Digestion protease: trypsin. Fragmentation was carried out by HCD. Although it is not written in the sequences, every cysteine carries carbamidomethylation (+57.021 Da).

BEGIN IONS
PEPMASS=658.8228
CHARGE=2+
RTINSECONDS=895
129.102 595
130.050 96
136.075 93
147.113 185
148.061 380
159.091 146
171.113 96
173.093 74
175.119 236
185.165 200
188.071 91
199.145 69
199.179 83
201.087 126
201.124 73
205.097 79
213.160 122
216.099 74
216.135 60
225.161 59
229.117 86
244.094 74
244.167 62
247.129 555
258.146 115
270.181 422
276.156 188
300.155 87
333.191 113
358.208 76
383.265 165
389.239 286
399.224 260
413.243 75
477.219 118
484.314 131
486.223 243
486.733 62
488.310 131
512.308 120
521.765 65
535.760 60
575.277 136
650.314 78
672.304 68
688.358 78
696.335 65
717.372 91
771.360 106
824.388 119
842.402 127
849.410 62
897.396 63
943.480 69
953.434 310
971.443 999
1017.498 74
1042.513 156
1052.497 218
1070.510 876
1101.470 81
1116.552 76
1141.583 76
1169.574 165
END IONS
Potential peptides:
1. EAVEREQEVVE (very strong)
PTMs: none
Formula: C54H89N15O23
Theoretical neutral mass: 1315.6256 Da
Share of listed intensity explained: 49%
Backbone bonds with an ion: 6 of 10
Measured neutral mass: 1315.631 Da
Peptide ends: one end was not made by the enzyme
Residues the ladder does not order: E1-A2, E4-Q7
Peaks accounted for:
130.050: y(1)-H2O
148.061: y(1)
171.113: AV internal
173.093: a(2)
199.145: VV internal
201.087: b(2)
229.117: y(2)-H2O
247.129: y(2)
300.155: b(3)
477.219: b(8)-H2O 2+
486.223: b(8) 2+
535.760: b(9) 2+
696.335: b(6)-H2O
824.388: b(7)-H2O
842.402: b(7)
953.434: b(8)-H2O
971.443: b(8)
1042.513: a(9)
1052.497: b(9)-H2O
1070.510: b(9)
1116.552: y(9)
1141.583: a(10)
1169.574: b(10)